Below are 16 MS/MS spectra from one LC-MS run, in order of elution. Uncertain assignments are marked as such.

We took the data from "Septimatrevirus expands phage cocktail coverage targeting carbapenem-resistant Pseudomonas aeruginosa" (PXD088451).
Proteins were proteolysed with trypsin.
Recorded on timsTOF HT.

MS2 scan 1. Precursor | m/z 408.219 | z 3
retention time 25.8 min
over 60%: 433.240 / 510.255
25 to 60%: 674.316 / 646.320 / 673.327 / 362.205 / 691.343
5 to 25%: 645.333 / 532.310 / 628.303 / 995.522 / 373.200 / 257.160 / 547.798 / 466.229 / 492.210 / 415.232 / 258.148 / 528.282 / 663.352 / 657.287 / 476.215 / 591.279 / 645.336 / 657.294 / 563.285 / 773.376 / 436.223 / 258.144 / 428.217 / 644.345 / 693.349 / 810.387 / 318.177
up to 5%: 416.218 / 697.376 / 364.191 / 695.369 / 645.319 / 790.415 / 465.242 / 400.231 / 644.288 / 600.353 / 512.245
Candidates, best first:
- QVK(+57.02)DYVASQK [medium, 65%]
- QVKD(+57.02)YVASQK [very low, 5%]
- something else [very low, 30%]
Fragment annotation, taking the likeliest candidate: {"257.160": "y(2)-H2O", "258.144": "y(2)-NH3", "362.205": "y(3)", "415.232": "y(4)-H2O", "416.218": "y(4)-NH3", "433.240": "y(4)", "466.229": "b(8)-NH3++", "528.282": "b(4)", "532.310": "y(5)", "547.798": "y(9)++", "563.285": "int(VK(+57.02)DY)", "663.352": "a(5)", "673.327": "b(5)-H2O", "674.316": "b(5)-NH3", "691.343": "b(5)", "695.369": "y(6)", "773.376": "b(6)-NH3", "790.415": "b(6)", "810.387": "y(7)", "995.522": "y(8)"}

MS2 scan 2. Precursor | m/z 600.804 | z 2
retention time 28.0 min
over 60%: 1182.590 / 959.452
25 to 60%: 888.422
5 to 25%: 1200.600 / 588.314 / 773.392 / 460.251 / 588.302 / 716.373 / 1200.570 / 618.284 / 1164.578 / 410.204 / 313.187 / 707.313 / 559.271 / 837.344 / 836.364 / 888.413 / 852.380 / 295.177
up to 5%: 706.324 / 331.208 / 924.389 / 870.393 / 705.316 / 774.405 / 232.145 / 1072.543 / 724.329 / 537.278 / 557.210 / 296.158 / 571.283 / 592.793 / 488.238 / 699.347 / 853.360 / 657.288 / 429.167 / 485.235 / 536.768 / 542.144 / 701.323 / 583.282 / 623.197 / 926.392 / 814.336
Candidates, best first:
- QLAN(+0.98)GQQEVGR [high, 99%]
Mods: deamidation on N4 | Chemical formula: C48H81N17O19 | Explained intensity: 46% | Bond coverage: 9 of 10
Fragment annotation: {"232.145": "y(2)", "295.177": "b(3)-H2O", "296.158": "b(3)-NH3", "313.187": "b(3)", "331.208": "y(3)", "410.204": "b(4)-H2O", "460.251": "y(4)", "485.235": "b(5)", "536.768": "y(10)++", "571.283": "y(5)-NH3", "588.314": "y(5)", "699.347": "y(6)-NH3", "716.373": "y(6)", "724.329": "b(7)-NH3", "773.392": "y(7)", "852.380": "b(8)-H2O", "853.360": "b(8)-NH3", "870.393": "b(8)", "888.413": "y(8)", "959.452": "y(9)", "1072.543": "y(10)", "1200.600": "precursor"}

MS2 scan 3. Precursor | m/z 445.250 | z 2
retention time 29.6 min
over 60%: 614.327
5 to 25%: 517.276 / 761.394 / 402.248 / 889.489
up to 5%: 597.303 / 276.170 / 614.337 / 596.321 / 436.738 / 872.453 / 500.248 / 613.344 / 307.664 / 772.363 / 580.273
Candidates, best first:
- KFPN(+0.98)QVR [fairly high, 95%]
Mods: deamidation on N4 | Chemical formula: C40H64N12O11 | Explained intensity: 94% | Bond coverage: 4 of 6
Fragment annotation: {"276.170": "b(2)", "307.664": "y(5)++", "402.248": "y(3)", "436.738": "precursor-NH3++", "500.248": "y(4)-NH3", "517.276": "y(4)", "597.303": "y(5)-NH3", "614.327": "y(5)", "761.394": "y(6)", "889.489": "precursor"}

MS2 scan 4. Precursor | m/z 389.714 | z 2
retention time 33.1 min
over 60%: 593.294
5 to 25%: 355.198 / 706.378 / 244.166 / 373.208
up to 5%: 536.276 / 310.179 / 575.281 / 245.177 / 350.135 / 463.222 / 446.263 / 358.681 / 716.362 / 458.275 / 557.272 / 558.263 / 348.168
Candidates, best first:
- ALGYEPK picked at isotope +1 [high, 99%]
Mods: none | Chemical formula: C36H56N8O11 | Explained intensity: 93% | Bond coverage: 5 of 6
Fragment annotation: {"244.166": "y(2)", "350.135": "int(GYE)", "355.198": "y(3)-H2O", "373.208": "y(3)", "463.222": "int(LGYE)", "536.276": "y(4)", "575.281": "y(5)-H2O", "593.294": "y(5)", "706.378": "y(6)"}

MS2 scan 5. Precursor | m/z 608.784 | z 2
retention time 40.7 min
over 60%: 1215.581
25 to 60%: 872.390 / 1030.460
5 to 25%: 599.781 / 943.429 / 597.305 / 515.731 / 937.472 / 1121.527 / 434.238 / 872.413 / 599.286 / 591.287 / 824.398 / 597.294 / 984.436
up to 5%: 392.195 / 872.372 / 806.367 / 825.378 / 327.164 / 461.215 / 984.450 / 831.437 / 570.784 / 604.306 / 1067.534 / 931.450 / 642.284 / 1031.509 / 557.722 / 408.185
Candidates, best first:
- SVSAGW(+31.99)YSTAR [fairly high, 90%]
Mods: dioxidation on W6 | Chemical formula: C52H77N15O19 | Explained intensity: 37% | Bond coverage: 6 of 10
Fragment annotation: {"327.164": "b(4)-H2O", "408.185": "y(6)++", "434.238": "y(4)", "515.731": "y(9)++", "597.294": "y(5)", "599.781": "precursor-H2O++", "872.390": "y(7)", "943.429": "y(8)", "1030.460": "y(9)"}

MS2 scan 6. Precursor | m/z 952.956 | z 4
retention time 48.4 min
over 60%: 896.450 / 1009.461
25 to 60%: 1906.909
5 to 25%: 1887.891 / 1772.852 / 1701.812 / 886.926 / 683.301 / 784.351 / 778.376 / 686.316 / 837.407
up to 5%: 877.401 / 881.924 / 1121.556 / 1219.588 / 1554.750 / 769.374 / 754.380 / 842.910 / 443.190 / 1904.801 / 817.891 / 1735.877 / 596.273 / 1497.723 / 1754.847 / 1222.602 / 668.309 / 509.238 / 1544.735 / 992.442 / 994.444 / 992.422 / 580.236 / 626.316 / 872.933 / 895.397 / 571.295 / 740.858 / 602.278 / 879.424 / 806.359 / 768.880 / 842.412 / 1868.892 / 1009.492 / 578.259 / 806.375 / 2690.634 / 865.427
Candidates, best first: unassigned

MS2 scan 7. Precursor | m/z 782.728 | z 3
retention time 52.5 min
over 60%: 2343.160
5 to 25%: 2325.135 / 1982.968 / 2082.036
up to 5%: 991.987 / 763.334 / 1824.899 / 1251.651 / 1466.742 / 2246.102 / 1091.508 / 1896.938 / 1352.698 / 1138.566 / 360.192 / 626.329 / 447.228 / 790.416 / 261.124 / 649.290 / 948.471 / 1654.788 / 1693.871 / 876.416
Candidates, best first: not identified

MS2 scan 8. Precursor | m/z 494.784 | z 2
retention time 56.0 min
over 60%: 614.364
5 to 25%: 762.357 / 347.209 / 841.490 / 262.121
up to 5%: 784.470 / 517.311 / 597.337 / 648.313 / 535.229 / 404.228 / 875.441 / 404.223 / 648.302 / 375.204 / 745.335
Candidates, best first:
- FGGIPLTQR [high, 99%]
Mods: none | Chemical formula: C45H73N13O12 | Explained intensity: 85% | Bond coverage: 6 of 8 | Peptide ends: one end was not made by the enzyme
Fragment annotation: {"262.121": "b(3)", "347.209": "a(4)", "375.204": "b(4)", "404.223": "y(3)", "517.311": "y(4)", "597.337": "y(5)-NH3", "614.364": "y(5)", "784.470": "y(7)", "841.490": "y(8)"}

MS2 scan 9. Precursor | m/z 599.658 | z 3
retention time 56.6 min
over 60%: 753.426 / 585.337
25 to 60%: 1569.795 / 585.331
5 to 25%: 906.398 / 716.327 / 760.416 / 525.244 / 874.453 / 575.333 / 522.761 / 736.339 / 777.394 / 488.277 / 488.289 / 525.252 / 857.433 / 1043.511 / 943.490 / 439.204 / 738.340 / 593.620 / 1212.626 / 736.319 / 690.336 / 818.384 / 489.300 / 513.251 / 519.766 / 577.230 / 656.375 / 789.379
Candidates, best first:
- VKPFLQN(+0.98)DTPAPAIER [medium, 70%]
- VKPFLQ(+0.98)NDTPAPAIER [very low, 15%]
Fragment annotation, taking the likeliest candidate: {"585.337": "y(5)", "656.375": "y(6)", "716.327": "int(PFLQN(+0.98)D)", "753.426": "y(7)", "943.490": "b(8)", "1212.626": "b(11)", "1569.795": "y(14)"}

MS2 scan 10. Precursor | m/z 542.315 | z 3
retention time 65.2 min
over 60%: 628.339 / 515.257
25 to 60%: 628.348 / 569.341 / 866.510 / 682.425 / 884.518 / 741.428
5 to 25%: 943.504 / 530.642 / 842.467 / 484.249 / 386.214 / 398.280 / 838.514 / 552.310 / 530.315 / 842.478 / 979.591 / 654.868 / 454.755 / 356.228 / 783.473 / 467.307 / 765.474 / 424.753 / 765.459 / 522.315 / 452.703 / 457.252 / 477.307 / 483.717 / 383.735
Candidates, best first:
- (+57.02)-IKVNGITTLIENPR [low, 40%]
- IK(+57.02)VNGITTLIENPR [very low, 30%]
- something else [very low, 30%]
Fragment annotation, taking the likeliest candidate: {"386.214": "y(3)", "398.280": "b(3)", "515.257": "y(4)", "552.310": "b(5)-NH3", "569.341": "b(5)", "628.339": "y(5)", "654.868": "y(12)-H2O++", "682.425": "b(6)", "741.428": "y(6)", "765.459": "b(7)-H2O", "783.473": "b(7)", "842.478": "y(7)", "866.510": "b(8)-H2O", "884.518": "b(8)", "943.504": "y(8)", "979.591": "b(9)-H2O"}

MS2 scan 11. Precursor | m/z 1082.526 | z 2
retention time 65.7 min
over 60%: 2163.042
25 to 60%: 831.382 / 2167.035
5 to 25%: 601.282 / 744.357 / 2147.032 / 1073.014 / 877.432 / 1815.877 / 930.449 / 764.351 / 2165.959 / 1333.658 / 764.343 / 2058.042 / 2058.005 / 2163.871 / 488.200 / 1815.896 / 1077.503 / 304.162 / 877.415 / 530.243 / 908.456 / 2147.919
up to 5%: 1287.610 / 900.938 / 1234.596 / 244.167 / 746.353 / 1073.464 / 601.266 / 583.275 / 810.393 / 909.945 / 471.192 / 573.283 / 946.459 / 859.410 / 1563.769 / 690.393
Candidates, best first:
- AATDEIYINSGVVSPDEVRE [fairly high, 90%]
Mods: none | Chemical formula: C92H146N24O36 | Explained intensity: 34% | Bond coverage: 8 of 19 | Peptide ends: one end was not made by the enzyme
Fragment annotation: {"304.162": "y(2)", "488.200": "b(5)", "583.275": "b(6)-H2O", "601.282": "b(6)", "744.357": "y(6)", "764.343": "b(7)", "831.382": "y(7)", "859.410": "b(8)-H2O", "877.432": "b(8)", "930.449": "y(8)", "1234.596": "b(12)", "1287.610": "y(12)", "1333.658": "b(13)", "1563.769": "y(14)"}

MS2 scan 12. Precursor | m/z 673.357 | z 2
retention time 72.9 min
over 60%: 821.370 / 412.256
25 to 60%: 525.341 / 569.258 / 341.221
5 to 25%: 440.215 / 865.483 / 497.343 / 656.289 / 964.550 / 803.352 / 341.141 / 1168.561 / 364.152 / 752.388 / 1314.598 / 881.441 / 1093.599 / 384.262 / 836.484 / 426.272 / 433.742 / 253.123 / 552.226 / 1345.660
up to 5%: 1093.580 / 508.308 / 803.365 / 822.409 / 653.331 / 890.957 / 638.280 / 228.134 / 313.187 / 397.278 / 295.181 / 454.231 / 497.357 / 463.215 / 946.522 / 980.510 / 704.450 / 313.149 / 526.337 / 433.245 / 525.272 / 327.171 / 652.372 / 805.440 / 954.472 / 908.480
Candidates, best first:
- IVQAIPNEVESF [high, 99%]
Mods: none | Chemical formula: C61H96N14O20 | Explained intensity: 73% | Bond coverage: 6 of 11 | Peptide ends: one end was not made by the enzyme
Fragment annotation: {"228.134": "int(VQ)", "253.123": "y(2)", "313.187": "int(QAI)", "341.221": "b(3)", "364.152": "y(3)-H2O", "384.262": "a(4)", "412.256": "b(4)", "440.215": "int(PNEV)", "454.231": "int(IPNE)", "463.215": "y(4)-H2O", "497.343": "a(5)", "508.308": "b(5)-NH3", "525.341": "b(5)", "569.258": "int(PNEVE)", "656.289": "int(PNEVES)", "803.352": "y(7)-H2O", "821.370": "y(7)", "865.483": "b(8)", "964.550": "b(9)"}

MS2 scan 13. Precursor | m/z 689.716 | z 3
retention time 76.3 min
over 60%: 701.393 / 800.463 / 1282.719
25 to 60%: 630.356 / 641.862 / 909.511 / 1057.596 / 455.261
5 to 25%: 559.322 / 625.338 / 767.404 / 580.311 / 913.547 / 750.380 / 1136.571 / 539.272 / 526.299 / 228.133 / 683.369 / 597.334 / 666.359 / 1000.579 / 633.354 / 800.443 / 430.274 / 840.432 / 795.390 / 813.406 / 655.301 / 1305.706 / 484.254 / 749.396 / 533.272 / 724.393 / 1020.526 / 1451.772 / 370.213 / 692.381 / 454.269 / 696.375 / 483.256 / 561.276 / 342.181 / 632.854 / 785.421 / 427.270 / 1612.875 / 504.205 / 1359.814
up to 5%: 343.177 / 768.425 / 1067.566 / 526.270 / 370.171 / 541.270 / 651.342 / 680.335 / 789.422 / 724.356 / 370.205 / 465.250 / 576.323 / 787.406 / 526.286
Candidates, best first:
- NINLAASTPQGSLVAAEAIAR [high, 99%]
Mods: none | Chemical formula: C88H151N27O30 | Explained intensity: 71% | Bond coverage: 15 of 20 | Peptide ends: one end was not made by the enzyme
Fragment annotation: {"228.133": "b(2)", "342.181": "b(3)", "370.171": "int(PQGS)", "430.274": "y(4)", "455.261": "b(4)", "483.256": "int(PQGSL)", "526.299": "b(5)", "559.322": "y(5)", "580.311": "b(6)-NH3", "597.334": "b(6)", "630.356": "y(6)", "632.854": "y(13)-H2O++", "633.354": "y(13)-NH3++", "641.862": "y(13)++", "666.359": "b(7)-H2O", "683.369": "y(14)-H2O++", "692.381": "y(14)++", "701.393": "y(7)", "767.404": "b(8)-H2O", "785.421": "b(8)", "800.463": "y(8)", "913.547": "y(9)", "1000.579": "y(10)", "1057.596": "y(11)", "1067.566": "b(11)", "1136.571": "b(12)-H2O", "1282.719": "y(13)", "1612.875": "y(17)"}

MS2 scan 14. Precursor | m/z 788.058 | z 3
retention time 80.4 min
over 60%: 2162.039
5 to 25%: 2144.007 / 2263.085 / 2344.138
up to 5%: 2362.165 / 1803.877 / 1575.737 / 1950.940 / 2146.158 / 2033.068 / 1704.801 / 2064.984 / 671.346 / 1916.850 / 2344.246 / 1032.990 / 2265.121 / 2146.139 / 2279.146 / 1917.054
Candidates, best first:
- VTPNFVQDGVHNFFNN(+0.98)LGDVK [very low, 20%]
- VTPNFVQDGVHN(+0.98)FFNNLGDVK [very low, 20%]
- VTPNFVQDGVHNFFN(+0.98)NLGDVK [very low, 20%]
- VTPNFVQ(+0.98)DGVHNFFNNLGDVK [very low, 15%]
- something else [very low, 25%]
Fragment annotation, taking the likeliest candidate: {"1032.990": "y(18)++", "1704.801": "y(15)", "1803.877": "y(16)", "1950.940": "y(17)", "2064.984": "y(18)", "2162.039": "y(19)", "2263.085": "y(20)", "2362.165": "precursor"}

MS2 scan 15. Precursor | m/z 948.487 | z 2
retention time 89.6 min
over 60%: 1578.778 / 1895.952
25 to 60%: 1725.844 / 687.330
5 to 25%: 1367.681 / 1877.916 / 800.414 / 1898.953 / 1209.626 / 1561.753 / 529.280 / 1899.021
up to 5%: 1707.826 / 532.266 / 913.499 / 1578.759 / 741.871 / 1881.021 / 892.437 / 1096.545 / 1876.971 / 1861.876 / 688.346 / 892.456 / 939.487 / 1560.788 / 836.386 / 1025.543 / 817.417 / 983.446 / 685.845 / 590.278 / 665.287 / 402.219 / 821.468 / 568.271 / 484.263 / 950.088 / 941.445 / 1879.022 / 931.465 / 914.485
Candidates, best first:
- AVFPNPNNELLPGMFVH [high, 99%]
Mods: none | Chemical formula: C88H130N22O23S | Explained intensity: 84% | Bond coverage: 8 of 16 | Peptide ends: one end was not made by the enzyme
Fragment annotation: {"402.219": "y(3)", "529.280": "b(5)", "568.271": "int(PNNEL)", "590.278": "y(5)", "687.330": "y(6)", "800.414": "y(7)", "913.499": "y(8)", "1096.545": "b(10)", "1209.626": "b(11)", "1367.681": "y(12)", "1561.753": "y(14)-NH3", "1578.778": "y(14)", "1707.826": "y(15)-H2O", "1725.844": "y(15)", "1895.952": "precursor"}

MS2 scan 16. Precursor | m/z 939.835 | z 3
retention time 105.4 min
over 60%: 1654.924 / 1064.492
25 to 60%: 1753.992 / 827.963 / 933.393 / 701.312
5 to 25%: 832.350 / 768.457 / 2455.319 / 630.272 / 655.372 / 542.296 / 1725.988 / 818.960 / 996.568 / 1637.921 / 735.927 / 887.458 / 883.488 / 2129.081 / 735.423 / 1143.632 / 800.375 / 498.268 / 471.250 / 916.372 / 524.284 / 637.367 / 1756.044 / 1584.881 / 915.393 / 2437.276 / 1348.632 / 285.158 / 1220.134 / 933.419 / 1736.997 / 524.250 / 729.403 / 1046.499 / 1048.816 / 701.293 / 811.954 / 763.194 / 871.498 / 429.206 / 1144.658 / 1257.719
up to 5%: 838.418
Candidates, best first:
- SAIAQALLDLFLNVNAVPASSTGEAMTL [fairly high, 90%]
Mods: none | Chemical formula: C124H205N31O41S | Explained intensity: 50% | Bond coverage: 10 of 27 | Peptide ends: one end was not made by the enzyme
Fragment annotation: {"471.250": "b(5)", "524.284": "b(6)-H2O", "542.296": "b(6)", "637.367": "b(7)-H2O", "655.372": "b(7)", "768.457": "b(8)", "883.488": "b(9)", "996.568": "b(10)", "1046.499": "y(11)-H2O", "1064.492": "y(11)", "1143.632": "b(11)", "1348.632": "y(14)", "1654.924": "b(16)", "1725.988": "a(17)", "1753.992": "b(17)", "2437.276": "b(25)-NH3"}